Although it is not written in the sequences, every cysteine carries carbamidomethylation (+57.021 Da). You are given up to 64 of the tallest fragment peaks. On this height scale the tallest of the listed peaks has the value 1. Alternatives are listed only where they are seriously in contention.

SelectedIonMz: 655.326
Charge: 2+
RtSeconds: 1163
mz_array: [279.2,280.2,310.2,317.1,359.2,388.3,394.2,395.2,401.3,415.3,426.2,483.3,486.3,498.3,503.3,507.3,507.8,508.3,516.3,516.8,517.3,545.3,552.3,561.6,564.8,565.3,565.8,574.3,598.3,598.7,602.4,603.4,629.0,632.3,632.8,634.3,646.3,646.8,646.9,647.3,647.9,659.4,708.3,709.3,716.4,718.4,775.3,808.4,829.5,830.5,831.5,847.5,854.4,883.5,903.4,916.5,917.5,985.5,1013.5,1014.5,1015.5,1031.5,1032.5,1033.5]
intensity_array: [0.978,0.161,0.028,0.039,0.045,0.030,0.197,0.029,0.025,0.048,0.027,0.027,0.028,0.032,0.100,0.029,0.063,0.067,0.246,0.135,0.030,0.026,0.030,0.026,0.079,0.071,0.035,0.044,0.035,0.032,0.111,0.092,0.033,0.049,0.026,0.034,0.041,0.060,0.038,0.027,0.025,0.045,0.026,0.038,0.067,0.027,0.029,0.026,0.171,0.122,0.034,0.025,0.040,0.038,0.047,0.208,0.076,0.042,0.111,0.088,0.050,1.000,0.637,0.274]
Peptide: KKMDVGGLSDPY (99%)
Mods: none
Molecular formula: C57H92N14O19S
Monoisotopic mass: 1308.6384 Da
Intensity explained: 63%
Bonds covered: 8 of 11
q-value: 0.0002
Observed mass: 1308.637 Da
Residues the ladder does not order: K1-M3, P11-Y12
Labelled peaks: {"1031.5": "b10", "279.2": "y2", "1032.5": "b10 M+1", "516.3": "b10^2+", "916.5": "b9", "394.2": "y3", "829.5": "b8", "602.4": "b5", "1013.5": "b10-H2O", "503.3": "b4", "917.5": "b9 M+1", "716.4": "b7", "659.4": "b6", "574.3": "a5", "388.3": "b3", "395.2": "y3 M+1", "486.3": "b4-NH3", "708.3": "y7"}

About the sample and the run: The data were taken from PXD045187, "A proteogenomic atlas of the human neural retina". Taxon: Homo sapiens. Conditions of this sample: material: neural retina; clinical group: healthy (no visual impairment). The proteins were cleaved with chymotrypsin. Measured on timsTOF Pro 2. Low-resolution MS/MS; allow 0.5 m/z on fragment masses.